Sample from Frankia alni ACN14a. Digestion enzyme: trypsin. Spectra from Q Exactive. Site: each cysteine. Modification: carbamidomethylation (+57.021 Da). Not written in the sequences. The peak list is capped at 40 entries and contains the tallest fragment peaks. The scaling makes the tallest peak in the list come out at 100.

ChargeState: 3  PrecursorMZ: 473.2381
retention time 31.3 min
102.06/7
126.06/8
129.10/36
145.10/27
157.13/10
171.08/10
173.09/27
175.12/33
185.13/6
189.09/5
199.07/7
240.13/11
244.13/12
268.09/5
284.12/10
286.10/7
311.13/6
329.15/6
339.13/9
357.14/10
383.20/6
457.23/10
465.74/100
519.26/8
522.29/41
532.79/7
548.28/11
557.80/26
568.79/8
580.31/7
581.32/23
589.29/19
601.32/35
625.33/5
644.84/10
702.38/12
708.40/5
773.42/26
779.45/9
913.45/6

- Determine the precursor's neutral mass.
  1416.692 Da, which is the difference m/z − 1.00728 multiplied by 3.

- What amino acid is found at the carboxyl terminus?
  R, arginine.

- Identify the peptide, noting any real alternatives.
  1. ESSALPREPFER: strong, 90%

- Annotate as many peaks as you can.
  102.06 → a1
157.13 → internal AL-28
175.12 → y1
185.13 → internal AL
189.09 → a2
199.07 → b2-18
286.10 → b3-18
357.14 → b4-18
457.23 → y7-17(2+)
465.74 → y7(2+)
522.29 → y8(2+)
548.28 → y4
557.80 → y9(2+)
601.32 → y10(2+)
644.84 → y11(2+)
913.45 → y7-17

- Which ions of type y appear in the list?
  y1, y4, y7, y8, y9, y10 and y11.

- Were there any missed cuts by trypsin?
  1, after R7.

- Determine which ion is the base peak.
  The peak at m/z 465.74 comes from y7(2+), that is, the last 7 residues (PREPFER), charge 2+.

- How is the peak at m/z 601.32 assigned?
  The ion y10(2+) gives the peak at m/z 601.32; it corresponds to the last 10 residues (SALPREPFER), charge 2+.